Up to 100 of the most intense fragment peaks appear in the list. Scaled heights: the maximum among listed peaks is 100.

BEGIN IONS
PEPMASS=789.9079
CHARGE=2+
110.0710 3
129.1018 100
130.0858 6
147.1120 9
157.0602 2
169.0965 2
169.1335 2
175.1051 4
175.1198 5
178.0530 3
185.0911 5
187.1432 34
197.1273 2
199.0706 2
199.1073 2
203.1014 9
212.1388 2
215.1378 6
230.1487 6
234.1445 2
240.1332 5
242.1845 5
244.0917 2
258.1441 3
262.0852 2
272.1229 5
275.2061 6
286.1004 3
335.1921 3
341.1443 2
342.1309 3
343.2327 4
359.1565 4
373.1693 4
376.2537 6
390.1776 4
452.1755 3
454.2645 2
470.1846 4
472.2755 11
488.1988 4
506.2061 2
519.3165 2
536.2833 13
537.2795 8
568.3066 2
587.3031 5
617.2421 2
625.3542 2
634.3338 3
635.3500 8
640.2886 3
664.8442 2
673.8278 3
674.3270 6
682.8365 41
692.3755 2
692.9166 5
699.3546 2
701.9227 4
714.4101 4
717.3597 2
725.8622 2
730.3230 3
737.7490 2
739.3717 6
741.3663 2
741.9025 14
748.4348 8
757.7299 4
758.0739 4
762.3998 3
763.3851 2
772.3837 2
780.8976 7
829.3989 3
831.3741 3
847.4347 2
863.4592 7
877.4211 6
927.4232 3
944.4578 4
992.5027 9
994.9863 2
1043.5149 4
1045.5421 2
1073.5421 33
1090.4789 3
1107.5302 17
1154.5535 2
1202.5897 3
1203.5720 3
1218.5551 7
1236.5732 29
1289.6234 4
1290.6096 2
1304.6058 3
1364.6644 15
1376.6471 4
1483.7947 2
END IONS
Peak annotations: 147.1120 y(1)+ | 275.2061 y(2)+ | 376.2537 y(3)+ | 536.2833 y(4)+ | 635.3500 y(5)+ | 748.4348 y(6)+ | 863.4592 y(7)+ | 992.5027 y(8)+ | 1107.5302 y(9)+ | 1236.5732 y(10)+ | 1364.6644 y(11)+ | 682.8365 y(11)++ | 739.3717 y(12)++ | 215.1378 b(2)+ | 343.2327 b(3)+ | 472.2755 b(4)+ | 587.3031 b(5)+ | 831.3741 b(7)+ | 944.4578 b(8)+ | 1043.5149 b(9)+ | 1304.6058 b(11)+ | 129.1018 y(1)-H2O+ | 130.0858 y(1)-NH3+ | 1218.5551 y(10)-H2O+ | 673.8278 y(11)-H2O++ | 674.3270 y(11)-NH3++ | 197.1273 b(2)-H2O+ | 454.2645 b(4)-H2O+ | 927.4232 b(8)-NH3+ | 187.1432 a(2)+ | 780.8976 precursor-H2O++ | 212.1388 int TK-H2O | 230.1487 int TK | 240.1332 int KE-H2O | 242.1845 int LK | 258.1441 int KE | 262.0852 int C(cam)T | 373.1693 int KED | 390.1776 int C(cam)TK | 537.2795 y(4)+ isotope
Candidate peptides:
1) TLKEDEDIVC(cam)TKK, 99%
Mods: carbamidomethylation on C10 | Calculated mass: 1577.7971 Da | Bonds covered: 12 of 12 | Protein: Proliferation marker protein Ki-67 (Mki67, E9PVX6) | Protein's organism: Mus musculus | Precursor neutral mass: 1577.801 Da

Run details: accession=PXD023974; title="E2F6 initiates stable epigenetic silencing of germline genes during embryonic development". Sample origin: Mus musculus. Experimental condition: strain: E14TG2a embryonic stem cells; material: nuclear extract; genotype: 3xHA-E2F6 expressing; treatment: anti-HA immunoprecipitation. The data come from Q Exactive Plus.